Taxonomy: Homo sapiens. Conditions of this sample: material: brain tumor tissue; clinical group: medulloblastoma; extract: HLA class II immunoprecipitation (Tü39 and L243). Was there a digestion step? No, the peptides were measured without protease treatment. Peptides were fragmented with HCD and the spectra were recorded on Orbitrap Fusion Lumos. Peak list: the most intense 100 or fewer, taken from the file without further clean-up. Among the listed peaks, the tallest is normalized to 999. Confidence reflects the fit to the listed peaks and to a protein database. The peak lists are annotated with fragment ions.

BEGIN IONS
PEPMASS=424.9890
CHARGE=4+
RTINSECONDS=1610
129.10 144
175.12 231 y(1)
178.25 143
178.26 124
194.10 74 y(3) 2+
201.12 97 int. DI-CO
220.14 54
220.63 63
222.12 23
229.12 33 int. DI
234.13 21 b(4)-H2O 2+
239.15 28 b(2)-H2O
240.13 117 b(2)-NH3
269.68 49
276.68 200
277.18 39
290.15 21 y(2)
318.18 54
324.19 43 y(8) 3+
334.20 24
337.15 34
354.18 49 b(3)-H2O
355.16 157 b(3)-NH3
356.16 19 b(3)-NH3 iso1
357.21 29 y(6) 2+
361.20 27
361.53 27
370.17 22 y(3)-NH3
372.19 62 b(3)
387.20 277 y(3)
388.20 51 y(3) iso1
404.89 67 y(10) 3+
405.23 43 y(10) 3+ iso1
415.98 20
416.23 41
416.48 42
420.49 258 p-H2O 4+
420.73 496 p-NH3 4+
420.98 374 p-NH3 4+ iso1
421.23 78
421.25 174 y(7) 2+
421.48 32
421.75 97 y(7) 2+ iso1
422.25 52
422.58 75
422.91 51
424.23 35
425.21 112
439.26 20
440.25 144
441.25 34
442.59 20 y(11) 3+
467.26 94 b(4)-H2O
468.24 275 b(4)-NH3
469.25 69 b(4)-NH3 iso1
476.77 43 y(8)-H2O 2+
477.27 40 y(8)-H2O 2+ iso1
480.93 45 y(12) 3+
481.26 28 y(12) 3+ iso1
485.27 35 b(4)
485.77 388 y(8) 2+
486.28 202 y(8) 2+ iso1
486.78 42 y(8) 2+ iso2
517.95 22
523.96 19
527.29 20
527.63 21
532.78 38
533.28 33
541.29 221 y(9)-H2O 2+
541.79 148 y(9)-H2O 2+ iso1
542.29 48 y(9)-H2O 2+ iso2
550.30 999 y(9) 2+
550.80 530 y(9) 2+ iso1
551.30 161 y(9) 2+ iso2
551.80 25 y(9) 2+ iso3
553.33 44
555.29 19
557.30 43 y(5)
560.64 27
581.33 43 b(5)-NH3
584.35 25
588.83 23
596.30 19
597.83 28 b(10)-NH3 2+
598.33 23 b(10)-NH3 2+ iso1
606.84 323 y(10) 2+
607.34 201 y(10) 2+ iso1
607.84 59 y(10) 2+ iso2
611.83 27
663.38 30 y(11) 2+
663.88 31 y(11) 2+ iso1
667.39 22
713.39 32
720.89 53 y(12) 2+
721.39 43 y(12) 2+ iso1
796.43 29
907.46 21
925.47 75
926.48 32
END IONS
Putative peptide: QKDILEEKRAVPDR - 0.99
Elemental formula: C72H125N23O24
Monoisotopic mass: 1695.9268 Da
Mass error: +0.1 ppm
Explained intensity: 76%
Bond coverage: 11 of 13
Protein match: HLA class II histocompatibility antigen, DP beta 1 chain (HLA-DPB1, P04440)
Observed mass: 1695.927 Da
Stretches of unproven order: Q1-K2, A10-V11